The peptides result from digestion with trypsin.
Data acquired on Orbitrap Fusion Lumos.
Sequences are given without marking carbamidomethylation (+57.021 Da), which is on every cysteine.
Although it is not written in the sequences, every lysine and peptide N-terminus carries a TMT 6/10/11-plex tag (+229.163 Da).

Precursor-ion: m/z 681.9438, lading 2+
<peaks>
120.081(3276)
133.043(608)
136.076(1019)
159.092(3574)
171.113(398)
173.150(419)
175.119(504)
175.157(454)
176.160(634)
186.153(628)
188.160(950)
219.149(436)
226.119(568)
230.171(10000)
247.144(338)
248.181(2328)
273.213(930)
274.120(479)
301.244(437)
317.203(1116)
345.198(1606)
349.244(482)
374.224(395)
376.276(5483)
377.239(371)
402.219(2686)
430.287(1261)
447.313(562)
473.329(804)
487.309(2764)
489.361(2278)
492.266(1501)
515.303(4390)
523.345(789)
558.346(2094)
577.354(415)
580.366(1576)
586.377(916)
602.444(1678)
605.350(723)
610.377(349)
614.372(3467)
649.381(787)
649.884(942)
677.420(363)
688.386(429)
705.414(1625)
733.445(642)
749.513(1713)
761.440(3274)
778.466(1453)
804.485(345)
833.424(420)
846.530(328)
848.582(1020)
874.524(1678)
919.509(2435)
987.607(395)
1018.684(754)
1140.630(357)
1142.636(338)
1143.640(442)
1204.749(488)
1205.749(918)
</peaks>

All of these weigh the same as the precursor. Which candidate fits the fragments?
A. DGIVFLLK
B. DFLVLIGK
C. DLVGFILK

Candidate A, DGIVFLLK.

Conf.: 99%
Peaks accounted for: intact tag 230.171, y1 376.276, b3 515.303, b4 614.372, immonium F 120.081, b5 761.440, a3 487.309, b2 402.219, y2 489.361, y4 749.513, y3 602.444, b6 874.524, b1 345.198, a1 317.203, y5 848.582, a4 586.377, y7 1018.684, a5 733.445, int(VF-CO) 219.149, int(GI) 171.113, b7 987.607, a2 374.224, int(VF) 247.144, a6 846.530
Likely interfering peptide: SIQFVDWCPTGFK (3+), giving b2 430.287, y2 523.345, b3 558.346, y3 580.366, b4 705.414, y5 778.466, b5 804.485, b6 919.509